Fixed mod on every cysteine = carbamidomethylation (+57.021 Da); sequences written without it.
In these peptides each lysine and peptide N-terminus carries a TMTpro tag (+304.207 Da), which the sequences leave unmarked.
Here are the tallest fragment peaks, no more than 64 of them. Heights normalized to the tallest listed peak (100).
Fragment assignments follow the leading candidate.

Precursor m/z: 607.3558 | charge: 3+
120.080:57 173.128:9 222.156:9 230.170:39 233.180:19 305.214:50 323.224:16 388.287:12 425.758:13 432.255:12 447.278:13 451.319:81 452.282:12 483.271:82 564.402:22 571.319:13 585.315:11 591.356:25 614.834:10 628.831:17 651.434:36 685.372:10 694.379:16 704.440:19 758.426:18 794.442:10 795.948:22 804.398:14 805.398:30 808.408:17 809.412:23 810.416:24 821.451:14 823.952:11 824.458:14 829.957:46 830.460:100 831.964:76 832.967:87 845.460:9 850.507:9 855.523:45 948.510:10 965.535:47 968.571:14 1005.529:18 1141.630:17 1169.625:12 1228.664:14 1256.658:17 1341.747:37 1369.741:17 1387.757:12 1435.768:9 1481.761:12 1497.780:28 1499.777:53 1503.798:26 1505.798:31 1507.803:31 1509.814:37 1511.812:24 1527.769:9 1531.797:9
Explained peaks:
451.319,y1 +K
564.402,y2 +L
651.434,y3 +S
855.523,y5 +GF
452.282,b1 +F
850.507,b4 +RIE
425.758,b4++
965.535,b5 +D
483.271,b5++
1169.625,b7 +GF
585.315,b7++
1256.658,b8 +S
628.831,b8++
1369.741,b9 +L
685.372,b9++
591.356,b2-NH3
704.440,b3-NH3
948.510,b5-NH3
1005.529,b6-NH3
1141.630,a7
1228.664,a8
1341.747,a9
120.080,F immonium
305.214,whole tag
Leading candidate: FRIEDGFSLK (0.99)
Modified residues: only the fixed ones; Formula: C72[13C]14H136N16[15N]4O22; Precursor error: -1.8 ppm; Cleavages seen: 6 of 9; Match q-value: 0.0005; Protein match: Antithrombin-III (SERPINC1, P01008); Position in protein: 355-364; Species: Homo sapiens; Neutral mass: 1819.046 Da; Order not shown by the fragments: R2-E4, G6-F7

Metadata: The origin of the sample is Homo sapiens. Peptides were generated by digestion with trypsin. MS/MS on Orbitrap Exploris 480, fragmentation by HCD.